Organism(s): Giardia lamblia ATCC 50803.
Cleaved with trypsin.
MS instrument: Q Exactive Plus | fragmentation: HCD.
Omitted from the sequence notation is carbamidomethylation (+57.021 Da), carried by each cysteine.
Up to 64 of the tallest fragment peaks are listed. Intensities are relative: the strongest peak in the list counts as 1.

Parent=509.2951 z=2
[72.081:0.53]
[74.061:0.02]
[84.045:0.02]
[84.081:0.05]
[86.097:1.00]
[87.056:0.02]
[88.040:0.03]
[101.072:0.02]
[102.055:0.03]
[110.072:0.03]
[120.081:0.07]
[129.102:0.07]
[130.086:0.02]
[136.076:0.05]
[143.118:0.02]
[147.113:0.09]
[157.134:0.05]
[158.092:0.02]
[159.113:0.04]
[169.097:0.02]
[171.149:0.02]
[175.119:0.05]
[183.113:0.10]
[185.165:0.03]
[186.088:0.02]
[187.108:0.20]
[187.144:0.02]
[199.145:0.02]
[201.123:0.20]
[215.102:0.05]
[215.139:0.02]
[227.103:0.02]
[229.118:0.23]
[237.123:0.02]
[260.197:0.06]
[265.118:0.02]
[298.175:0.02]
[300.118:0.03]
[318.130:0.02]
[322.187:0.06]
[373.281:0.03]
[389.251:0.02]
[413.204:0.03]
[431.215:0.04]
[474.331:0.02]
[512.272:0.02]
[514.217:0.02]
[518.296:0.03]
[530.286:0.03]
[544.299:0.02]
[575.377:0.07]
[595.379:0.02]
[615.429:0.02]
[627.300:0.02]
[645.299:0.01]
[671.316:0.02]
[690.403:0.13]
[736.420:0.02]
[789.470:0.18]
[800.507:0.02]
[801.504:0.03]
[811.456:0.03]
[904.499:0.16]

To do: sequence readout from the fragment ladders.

Neutral precursor mass: 1016.576 Da, from m/z 509.2951 at charge 2+.

The y ladder begins at 19.018 (water plus a proton) and is read from the C-terminus:
y1 147.113: +128.095 = K
y2 260.197: +113.084 = L/I
y3 373.281: +113.084 = L/I
y4 474.331: +101.050 = T
y5 575.377: +101.046 = T
y6 690.403: +115.026 = D
y7 789.470: +99.067 = V
y8 904.499: +115.029 = D
The last y ion falls 113.08 short of MH+, which corresponds to L/I

The spectrum is assigned to LDVDTTLIK, calculated mass 1016.575 Da. The steps do not tell L from I, so the letters chosen there are not shown by the ladders.

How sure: very strong
Assigned peaks:
ion	m/z
Imm-V	72.08
Imm-T	74.06
Imm-K-NH3	84.08
Imm-L/I	86.10
Imm-D	88.04
y1-H2O	129.10
y1-NH3	130.09
y1	147.11
int(DV-CO)	187.11
int(TL-CO)	187.14
a2	201.12
int(DV)	215.10
int(TL)	215.14
b2	229.12
y2	260.20
int(DTT-H2O)	300.12
int(DTT)	318.13
y3	373.28
int(DTTL)	431.22
y4	474.33
y5	575.38
b6-H2O	627.30
y6	690.40
y7	789.47
y8	904.50